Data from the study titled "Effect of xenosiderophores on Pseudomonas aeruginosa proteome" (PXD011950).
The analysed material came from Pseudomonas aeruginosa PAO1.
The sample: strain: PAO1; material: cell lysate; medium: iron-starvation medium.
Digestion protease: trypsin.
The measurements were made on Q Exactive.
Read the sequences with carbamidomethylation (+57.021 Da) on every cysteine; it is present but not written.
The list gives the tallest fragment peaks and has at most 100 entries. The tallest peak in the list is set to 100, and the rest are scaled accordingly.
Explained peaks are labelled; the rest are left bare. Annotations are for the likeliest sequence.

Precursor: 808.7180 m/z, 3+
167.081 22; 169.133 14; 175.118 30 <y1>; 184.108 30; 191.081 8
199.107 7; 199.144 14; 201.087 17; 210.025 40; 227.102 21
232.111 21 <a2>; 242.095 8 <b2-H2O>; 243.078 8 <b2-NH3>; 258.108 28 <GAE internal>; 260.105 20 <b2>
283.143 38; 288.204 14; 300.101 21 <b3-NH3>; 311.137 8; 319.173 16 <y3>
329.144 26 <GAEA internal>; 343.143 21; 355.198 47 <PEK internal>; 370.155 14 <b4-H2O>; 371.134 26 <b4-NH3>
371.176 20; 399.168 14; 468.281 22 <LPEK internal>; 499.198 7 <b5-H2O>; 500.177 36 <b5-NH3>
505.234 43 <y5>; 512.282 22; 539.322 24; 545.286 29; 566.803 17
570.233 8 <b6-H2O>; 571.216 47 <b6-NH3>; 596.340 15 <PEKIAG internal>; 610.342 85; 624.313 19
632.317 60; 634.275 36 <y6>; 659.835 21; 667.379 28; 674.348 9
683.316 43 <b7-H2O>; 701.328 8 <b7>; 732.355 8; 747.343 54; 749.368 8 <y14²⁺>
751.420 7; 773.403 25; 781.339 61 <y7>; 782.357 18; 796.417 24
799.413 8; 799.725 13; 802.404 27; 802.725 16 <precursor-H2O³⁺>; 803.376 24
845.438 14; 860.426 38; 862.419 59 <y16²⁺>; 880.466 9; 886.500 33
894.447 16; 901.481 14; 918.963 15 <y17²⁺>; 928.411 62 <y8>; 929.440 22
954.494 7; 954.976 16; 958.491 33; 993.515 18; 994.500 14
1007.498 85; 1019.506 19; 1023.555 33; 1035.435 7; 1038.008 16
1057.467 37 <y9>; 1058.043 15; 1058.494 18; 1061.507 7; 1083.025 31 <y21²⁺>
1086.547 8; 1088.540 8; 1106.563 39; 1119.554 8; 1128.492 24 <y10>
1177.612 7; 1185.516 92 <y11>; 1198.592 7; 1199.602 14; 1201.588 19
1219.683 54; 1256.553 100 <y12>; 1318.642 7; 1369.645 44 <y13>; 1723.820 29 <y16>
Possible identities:
  QMGAEALPEKIAGAEFFEGEGSR | firm
Mods: none | Calculated monoisotopic mass: 2423.1427 Da | Mass error: -4.4 ppm | Share of listed intensity explained: 44% | Cleavages seen: 15 of 22 | Residues the ladder does not order: Q1-M2, G3-A6, P8-E9, G19-E20, G21-S22